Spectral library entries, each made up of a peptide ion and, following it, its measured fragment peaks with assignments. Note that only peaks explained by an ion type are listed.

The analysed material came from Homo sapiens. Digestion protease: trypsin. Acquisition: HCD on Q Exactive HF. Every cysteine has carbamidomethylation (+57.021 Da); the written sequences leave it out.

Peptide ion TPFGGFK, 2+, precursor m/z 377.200
120.081	100	immonium F
129.102	72	y1-H2O
130.086	40	y1-NH3
147.113	49	y1
171.112	23	a2
199.108	8	b2
262.118	10	FGG internal
294.181	7	y2
326.676	55	y6^2+
408.224	38	y4
555.293	57	y5
652.346	25	y6
Match probability: 0.98

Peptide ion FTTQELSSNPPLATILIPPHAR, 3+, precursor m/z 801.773
120.081	25	immonium F
175.119	10	y1
183.149	4	PL-CO internal
187.144	14	TI-CO internal
201.123	5	LS internal
211.144	4	PL internal
215.139	10	TI internal
221.128	6	a2
230.113	6	TQ internal
231.113	4	b2-H2O
243.134	5	EL internal
249.123	7	b2
258.108	5	QE internal
289.164	17	y5^2+
308.197	6	PPL internal
332.160	4	b3-H2O
379.233	9	PPLA internal
560.294	8	y5-NH3
577.320	100	y5
607.271	7	b5
689.422	5	y13-H2O^2+
690.404	26	y6
698.427	22	y13^2+
720.353	7	b6
803.488	40	y7
807.392	3	b7
916.571	12	y8
990.449	7	b9-H2O
1008.460	10	b9
1017.619	16	y9
1088.654	11	y10
1201.745	4	y11
1298.796	8	y12
1395.849	4	y13
Match probability: 0.99

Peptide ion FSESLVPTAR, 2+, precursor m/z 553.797
120.081	100	immonium F
169.134	5	VP-CO internal
173.129	7	SL-CO internal
175.119	26	y1
185.165	7	LV-CO internal
189.087	7	SE-CO internal
197.128	6	VP internal
199.071	8	SE-H2O internal
201.123	8	SL internal
207.113	25	a2
213.160	9	LV internal
217.082	8	SE internal
217.097	15	b2-H2O
235.108	13	b2
346.139	8	b3-H2O
427.228	10	y4-NH3
433.172	5	b4-H2O
444.256	64	y4
543.325	31	y5
656.408	16	y6
743.440	39	y7
854.475	5	y8-H2O
872.483	24	y8
959.516	18	y9
Match probability: 0.99

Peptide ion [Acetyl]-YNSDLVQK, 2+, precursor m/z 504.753
129.102	43	y1-H2O
130.086	21	y1-NH3
136.076	100	immonium Y
147.113	33	y1
178.086	90	a1
206.081	19	b1
244.166	6	y4^2+
257.161	9	y2-H2O
258.145	18	y2-NH3
275.171	17	y2
316.151	5	SDL internal
317.108	8	NSD internal
341.219	6	LVQ internal
374.240	11	y3
430.193	9	NSDL internal
487.324	11	y4
602.353	7	y5
689.383	13	y6
786.402	11	y7-NH3
803.427	17	y7
Match probability: 0.90